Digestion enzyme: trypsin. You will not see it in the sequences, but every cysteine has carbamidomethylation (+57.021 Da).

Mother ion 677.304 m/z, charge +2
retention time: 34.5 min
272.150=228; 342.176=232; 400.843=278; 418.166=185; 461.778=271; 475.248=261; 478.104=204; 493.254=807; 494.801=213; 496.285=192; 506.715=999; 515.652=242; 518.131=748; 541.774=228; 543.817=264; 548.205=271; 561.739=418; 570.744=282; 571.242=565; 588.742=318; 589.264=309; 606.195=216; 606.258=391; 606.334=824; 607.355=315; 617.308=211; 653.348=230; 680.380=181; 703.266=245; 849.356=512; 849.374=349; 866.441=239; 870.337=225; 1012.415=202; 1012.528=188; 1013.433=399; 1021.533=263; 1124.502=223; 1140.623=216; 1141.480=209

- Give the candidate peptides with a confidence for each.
  1. AAAQYY(ph)LGNFR [99%]

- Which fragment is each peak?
  y4 = 493.254 | y5 = 606.334 | y6 = 849.374 | y7 = 1012.415 | y7++ = 506.715 | y8++ = 570.744 | y9++ = 606.258 | b4 = 342.176 | int AQYY(ph) = 606.195

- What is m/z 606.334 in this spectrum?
  The annotation at m/z 606.334 is y5, which stands for the last 5 residues (LGNFR), charge 1+.

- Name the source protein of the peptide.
  Tetratricopeptide repeat protein 4 (TTC4, O95801), residues 124 to 134.

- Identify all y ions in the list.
  y4, y5, y6, y7, y8 and y9.

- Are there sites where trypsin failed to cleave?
  There are none.